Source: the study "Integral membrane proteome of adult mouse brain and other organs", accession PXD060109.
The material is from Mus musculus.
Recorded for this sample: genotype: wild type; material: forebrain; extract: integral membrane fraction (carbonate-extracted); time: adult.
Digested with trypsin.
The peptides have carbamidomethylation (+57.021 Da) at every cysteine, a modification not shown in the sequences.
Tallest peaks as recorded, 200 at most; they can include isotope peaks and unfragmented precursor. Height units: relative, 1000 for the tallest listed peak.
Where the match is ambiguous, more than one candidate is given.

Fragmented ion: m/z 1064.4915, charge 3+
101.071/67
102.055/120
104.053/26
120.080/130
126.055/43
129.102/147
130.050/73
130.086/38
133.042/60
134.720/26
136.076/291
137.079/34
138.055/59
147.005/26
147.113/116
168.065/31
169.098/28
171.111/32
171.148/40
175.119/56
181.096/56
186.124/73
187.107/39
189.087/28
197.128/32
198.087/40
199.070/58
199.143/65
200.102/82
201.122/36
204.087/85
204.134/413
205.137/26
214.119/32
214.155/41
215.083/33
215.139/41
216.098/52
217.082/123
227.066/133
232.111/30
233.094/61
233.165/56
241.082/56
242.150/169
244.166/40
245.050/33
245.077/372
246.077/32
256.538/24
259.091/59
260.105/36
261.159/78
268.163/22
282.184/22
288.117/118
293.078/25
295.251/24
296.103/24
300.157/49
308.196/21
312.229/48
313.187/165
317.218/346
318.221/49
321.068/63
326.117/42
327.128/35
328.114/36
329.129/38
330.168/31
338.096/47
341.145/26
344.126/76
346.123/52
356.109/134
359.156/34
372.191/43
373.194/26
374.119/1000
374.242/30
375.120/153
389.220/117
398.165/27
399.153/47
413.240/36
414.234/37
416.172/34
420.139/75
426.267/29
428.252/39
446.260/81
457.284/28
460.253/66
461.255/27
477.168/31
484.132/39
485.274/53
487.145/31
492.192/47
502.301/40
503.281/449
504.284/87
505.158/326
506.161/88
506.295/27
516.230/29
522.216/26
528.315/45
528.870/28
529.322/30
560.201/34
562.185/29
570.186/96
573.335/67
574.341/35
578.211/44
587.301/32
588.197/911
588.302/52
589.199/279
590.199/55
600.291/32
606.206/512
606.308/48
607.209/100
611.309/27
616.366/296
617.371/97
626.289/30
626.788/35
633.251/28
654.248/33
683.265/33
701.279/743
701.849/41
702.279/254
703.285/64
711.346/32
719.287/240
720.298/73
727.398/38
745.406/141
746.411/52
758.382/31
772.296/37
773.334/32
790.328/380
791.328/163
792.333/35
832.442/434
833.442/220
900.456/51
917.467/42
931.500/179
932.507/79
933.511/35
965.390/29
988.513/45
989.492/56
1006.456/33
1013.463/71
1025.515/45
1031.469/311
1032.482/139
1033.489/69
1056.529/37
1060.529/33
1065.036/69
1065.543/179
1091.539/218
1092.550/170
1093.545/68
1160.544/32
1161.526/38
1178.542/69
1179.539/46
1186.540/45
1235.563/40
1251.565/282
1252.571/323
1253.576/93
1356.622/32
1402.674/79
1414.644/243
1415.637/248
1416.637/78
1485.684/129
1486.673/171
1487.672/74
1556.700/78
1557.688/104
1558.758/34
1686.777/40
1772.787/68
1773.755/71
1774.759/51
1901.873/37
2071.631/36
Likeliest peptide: [+27.9949]-SEEMTLAQLFLQSEAAYCCVSELGELGK
Certainty: 0.90
Modified residues: formylation on the N-terminus
Elemental formula: C136H215N33O49S3
Error: +0.6 ppm
Share of listed intensity explained: 79%
Bonds covered: 23 of 27
Source protein: V-type proton ATPase 116 kDa subunit a 1 (Atp6v0a1, Q9Z1G4)
Residues: 7-34
Protein's organism: Mus musculus
Observed mass: 3190.453 Da
Marked peaks:
374.119 → b3
588.197 → b5-H2O
701.279 → b6-H2O
606.206 → b5
503.281 → y5
832.442 → y8
204.134 → y2
790.328 → b7
245.077 → b2
317.218 → y3
505.158 → b4
1252.571 → y11 13C
1031.469 → b9
616.366 → y6
136.076 → immonium Y
1251.565 → y11
589.199 → b5-H2O 13C
702.279 → b6-H2O 13C
1415.637 → y12 13C
1414.644 → y12
719.287 → b6
833.442 → y8 13C
1091.539 → y10
931.500 → y9
1092.550 → y10 13C
242.150 → internal QL
313.187 → internal LAQ
791.328 → b7 13C
375.120 → b3 13C
129.102 → y1-H2O
745.406 → y7
1032.482 → b9 13C
356.109 → b3-H2O
227.066 → b2-H2O
120.080 → immonium F
1485.684 → y13
217.082 → a2
102.055 → immonium E
288.117 → internal SEA
389.220 → internal QLF
147.113 → y1
607.209 → b5 13C
617.371 → y6 13C
1253.576 → y11 13C2
506.161 → b4 13C
504.284 → y5 13C
200.102 → internal AQ
446.260 → y4
932.507 → y9 13C
1556.700 → y14
1416.637 → y12 13C2
261.159 → internal LF
420.139 → internal CCV
186.124 → y2-H2O
1013.463 → b9-H2O
1178.542 → b10
1033.489 → b9 13C2
1772.787 → y16
1093.545 → y10 13C2
101.071 → immonium Q
460.253 → internal AQLF
703.285 → b6-H2O 13C2
321.068 → internal CC
233.094 → internal MT
133.042 → immonium C(cam)
259.091 → internal EE
241.082 → internal EE-H2O
233.165 → internal LF-CO
590.199 → b5-H2O 13C2
485.274 → y5-H2O
216.098 → internal QS
346.123 → a3
746.411 → y7 13C
318.221 → y3 13C
300.157 → internal ELG
1179.539 → b10 13C
578.211 → a5
215.139 → internal TL
214.155 → internal QL-CO
198.087 → internal QS-H2O
502.301 → internal QLFL
484.132 → internal YCC
428.252 → y4-H2O
187.107 → y2-NH3
130.086 → y1-NH3
727.398 → y7-H2O
1161.526 → b10-NH3
414.234 → internal TLAQ
413.240 → internal LGEL
260.105 → internal CV
933.511 → y9 13C2
792.333 → b7 13C2
626.788 → y11++ 13C
359.156 → internal SEAA
137.079 → immonium Y 13C
215.083 → internal MT-H2O
171.111 → internal LG
197.128 → internal TL-H2O
487.145 → b4-H2O
477.168 → a4
374.242 → internal LFL
232.111 → internal CV-CO
626.289 → y11++
426.267 → internal LAQL
461.255 → internal AQLF 13C
104.053 → immonium M
205.137 → y2 13C